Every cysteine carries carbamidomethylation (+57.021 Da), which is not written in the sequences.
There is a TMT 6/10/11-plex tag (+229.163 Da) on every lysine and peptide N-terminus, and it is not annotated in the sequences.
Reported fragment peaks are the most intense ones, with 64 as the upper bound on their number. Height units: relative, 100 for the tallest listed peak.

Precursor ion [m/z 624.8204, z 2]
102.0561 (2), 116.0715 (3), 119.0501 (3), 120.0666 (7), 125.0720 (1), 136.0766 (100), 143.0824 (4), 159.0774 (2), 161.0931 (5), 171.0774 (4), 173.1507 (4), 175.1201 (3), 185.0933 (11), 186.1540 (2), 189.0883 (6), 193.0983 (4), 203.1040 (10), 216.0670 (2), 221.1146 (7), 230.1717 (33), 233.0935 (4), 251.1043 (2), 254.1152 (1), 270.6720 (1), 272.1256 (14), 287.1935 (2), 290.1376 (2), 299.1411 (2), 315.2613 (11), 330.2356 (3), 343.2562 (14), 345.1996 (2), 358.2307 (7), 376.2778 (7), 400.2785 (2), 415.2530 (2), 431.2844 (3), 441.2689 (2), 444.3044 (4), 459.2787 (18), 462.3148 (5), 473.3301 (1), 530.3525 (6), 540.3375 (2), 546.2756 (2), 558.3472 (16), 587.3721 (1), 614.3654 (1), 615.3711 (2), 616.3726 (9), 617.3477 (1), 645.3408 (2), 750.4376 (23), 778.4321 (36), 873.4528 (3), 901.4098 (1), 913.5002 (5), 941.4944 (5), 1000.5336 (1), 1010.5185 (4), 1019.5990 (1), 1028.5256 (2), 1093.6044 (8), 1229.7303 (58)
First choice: GATVGYYSTT
Confidence: 99%
Modified residues: only the fixed ones
Elemental formula: C53[13C]4H86N11[15N]O19
Monoisotopic mass: 1247.6237 Da
Mass error: +2.1 ppm
Cleavages seen: 9 of 9
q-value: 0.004
Source protein: Ysc84 actin-binding domain-containing protein (H16_A0495, Q0KEC6)
Taxon: Cupriavidus necator
Peptide ends: one end was not made by the enzyme
What each peak is: imm(Y) = 136.0766, b6 = 778.4321, whole tag = 230.1717, a6 = 750.4376, b3 = 459.2787, b4 = 558.3472, y2-18 = 203.1040, y2 = 221.1146, y1 = 120.0666, b2 = 358.2307, int ST = 189.0883, a4 = 530.3525, a7 = 913.5002, b7 = 941.4944, int ST-28 = 161.0931, int YS-18 = 233.0935, b8-18 = 1010.5185, int ST-18 = 171.0774, a2 = 330.2356, a3 = 431.2844, b5 = 615.3711, b1 = 287.1935, b3-18 = 441.2689, y1-18 = 102.0561, y3-18 = 290.1376, b4-18 = 540.3375, int YS = 251.1043, b8 = 1028.5256, a5 = 587.3721, a8 = 1000.5336

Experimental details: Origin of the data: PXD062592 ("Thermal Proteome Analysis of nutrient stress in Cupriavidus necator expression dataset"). Taxon: Cupriavidus necator H16. Sample details: strain: H16; material: cells. Proteins were subjected to digestion with trypsin. Instrument = Q Exactive. Fragment peaks have been charge-reduced to 1+ wherever their charge could be determined.